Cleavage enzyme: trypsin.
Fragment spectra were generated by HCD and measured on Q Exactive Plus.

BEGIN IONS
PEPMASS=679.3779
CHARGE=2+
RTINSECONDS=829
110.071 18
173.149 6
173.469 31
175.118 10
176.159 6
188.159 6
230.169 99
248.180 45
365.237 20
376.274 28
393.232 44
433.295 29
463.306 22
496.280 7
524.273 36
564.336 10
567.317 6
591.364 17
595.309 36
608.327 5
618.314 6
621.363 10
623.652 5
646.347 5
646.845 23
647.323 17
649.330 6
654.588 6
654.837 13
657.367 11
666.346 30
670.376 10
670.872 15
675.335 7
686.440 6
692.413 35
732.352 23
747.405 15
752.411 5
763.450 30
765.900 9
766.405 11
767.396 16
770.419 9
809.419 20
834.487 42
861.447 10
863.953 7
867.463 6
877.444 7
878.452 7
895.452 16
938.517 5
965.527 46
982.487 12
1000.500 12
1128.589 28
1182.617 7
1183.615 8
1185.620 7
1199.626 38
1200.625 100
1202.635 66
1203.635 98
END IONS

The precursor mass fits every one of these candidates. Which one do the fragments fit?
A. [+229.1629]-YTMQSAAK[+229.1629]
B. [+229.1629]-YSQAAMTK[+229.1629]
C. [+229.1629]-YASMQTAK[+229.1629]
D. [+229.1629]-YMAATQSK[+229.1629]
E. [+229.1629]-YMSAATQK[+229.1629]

D.

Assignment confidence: 0.99
Interpreted peaks: whole tag = 230.169; a1 = 365.237; y1 = 376.274; b1 = 393.232; y2 = 463.306; a2 = 496.280; b2 = 524.273; a3 = 567.317; y3 = 591.364; b3 = 595.309; b4 = 666.346; precursor-H2O++ = 670.376; precursor-NH3++ = 670.872; y4 = 692.413; y5 = 763.450; b5 = 767.396; y6 = 834.487; a6 = 867.463; b6-H2O = 877.444; b6-H2O 13C = 878.452; b6 = 895.452; y7 = 965.527; b7 = 982.487